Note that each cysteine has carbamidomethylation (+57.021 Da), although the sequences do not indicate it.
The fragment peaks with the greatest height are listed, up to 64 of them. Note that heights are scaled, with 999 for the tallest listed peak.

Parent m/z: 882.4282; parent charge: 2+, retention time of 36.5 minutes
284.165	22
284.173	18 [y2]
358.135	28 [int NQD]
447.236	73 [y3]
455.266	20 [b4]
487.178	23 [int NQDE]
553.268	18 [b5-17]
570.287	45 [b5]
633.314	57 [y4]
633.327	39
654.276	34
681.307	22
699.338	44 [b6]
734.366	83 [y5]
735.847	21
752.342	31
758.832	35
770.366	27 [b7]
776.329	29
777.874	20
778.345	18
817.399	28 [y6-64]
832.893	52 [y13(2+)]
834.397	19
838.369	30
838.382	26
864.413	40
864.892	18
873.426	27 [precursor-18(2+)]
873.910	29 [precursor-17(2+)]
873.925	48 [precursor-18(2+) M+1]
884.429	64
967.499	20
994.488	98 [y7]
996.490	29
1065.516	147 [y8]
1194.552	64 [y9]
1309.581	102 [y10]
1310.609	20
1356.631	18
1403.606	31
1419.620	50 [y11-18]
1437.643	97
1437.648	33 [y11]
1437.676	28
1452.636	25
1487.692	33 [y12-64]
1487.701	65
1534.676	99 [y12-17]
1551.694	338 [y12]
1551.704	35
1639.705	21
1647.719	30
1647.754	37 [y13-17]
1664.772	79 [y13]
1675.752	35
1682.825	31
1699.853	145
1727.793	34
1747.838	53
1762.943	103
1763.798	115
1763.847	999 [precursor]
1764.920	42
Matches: {"VINQDEALM(+15.99)TWYHK": 0.99}
Modifications: oxidation on M9
Precursor error: +4.0 ppm
Backbone bonds with an ion: 11 of 13
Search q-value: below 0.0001
Source protein: Peptidase S8 (D1632_14605, A0A3M7L7S0)
Residues: 26-39
Protein's organism: Chryseobacterium nematophagum
Precursor neutral mass: 1762.842 Da

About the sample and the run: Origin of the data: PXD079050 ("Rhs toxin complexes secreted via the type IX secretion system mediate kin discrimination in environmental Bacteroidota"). The sample analysed here came from Chryseobacterium nematophagum. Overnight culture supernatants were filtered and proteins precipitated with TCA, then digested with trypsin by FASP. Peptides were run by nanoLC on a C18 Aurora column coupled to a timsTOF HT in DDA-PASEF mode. Conditions of this sample: material: culture supernatant (secreted proteins); time: overnight culture; extract: TCA precipitation. The proteins were cleaved with trypsin. Instrument for these spectra: timsTOF HT.